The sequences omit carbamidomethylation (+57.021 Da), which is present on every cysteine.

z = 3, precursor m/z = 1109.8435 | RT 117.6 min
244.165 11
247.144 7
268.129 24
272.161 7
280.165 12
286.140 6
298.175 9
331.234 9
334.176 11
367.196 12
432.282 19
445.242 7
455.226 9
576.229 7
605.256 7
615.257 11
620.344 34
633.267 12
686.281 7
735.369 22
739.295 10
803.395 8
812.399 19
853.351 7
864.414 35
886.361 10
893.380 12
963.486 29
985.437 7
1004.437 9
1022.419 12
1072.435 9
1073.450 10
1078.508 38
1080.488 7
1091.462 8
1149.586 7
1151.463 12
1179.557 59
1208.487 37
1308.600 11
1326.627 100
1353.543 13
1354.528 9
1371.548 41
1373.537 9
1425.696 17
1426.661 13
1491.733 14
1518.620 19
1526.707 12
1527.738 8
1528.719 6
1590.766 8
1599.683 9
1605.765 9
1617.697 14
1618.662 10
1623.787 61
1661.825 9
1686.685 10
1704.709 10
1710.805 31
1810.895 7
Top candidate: AVTGGSCPYEEGYFVSPTVFTDVEDGMTIAK (confidence 99%)
Modified residues: only the fixed ones
Elemental formula: C147H219N33O51S2
Error: +2.6 ppm
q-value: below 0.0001
Organism: Bacillus atrophaeus
Identified fragments:
331.23 y3+
432.28 y4+
620.34 y6+
735.37 y7+
864.41 y8+
963.49 y9+
1078.51 y10+
1179.56 y11+
1326.63 y12+
1425.70 y13+
1623.79 y15+
812.40 y15++
272.16 b3+
633.27 b7+
893.38 b9+
1022.42 b10+
1151.46 b11+
1208.49 b12+
1371.55 b13+
1518.62 b14+
1617.70 b15+
1704.71 b16+
1308.60 y12-H2O+
1605.77 y15-H2O+
803.40 y15-H2O++
455.23 b6-H2O+
615.26 b7-H2O+
1353.54 b13-H2O+
1599.68 b15-H2O+
244.17 a3+
247.14 FV internal
268.13 SPT-H2O internal
280.17 PTV-H2O internal
286.14 SPT internal
298.18 PTV internal
334.18 FVS internal
445.24 PTVF internal
576.23 PYEEG internal
739.30 PYEEGY internal

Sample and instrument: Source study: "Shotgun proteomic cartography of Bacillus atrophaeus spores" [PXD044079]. Sample from Bacillus atrophaeus ATCC 9372. Recorded for this sample: strain: ATCC 9372; material: spores; extract: SDS-PAGE single band, trypsin digest. Peptides were produced with trypsin as the protease. Instrument: Q Exactive HF.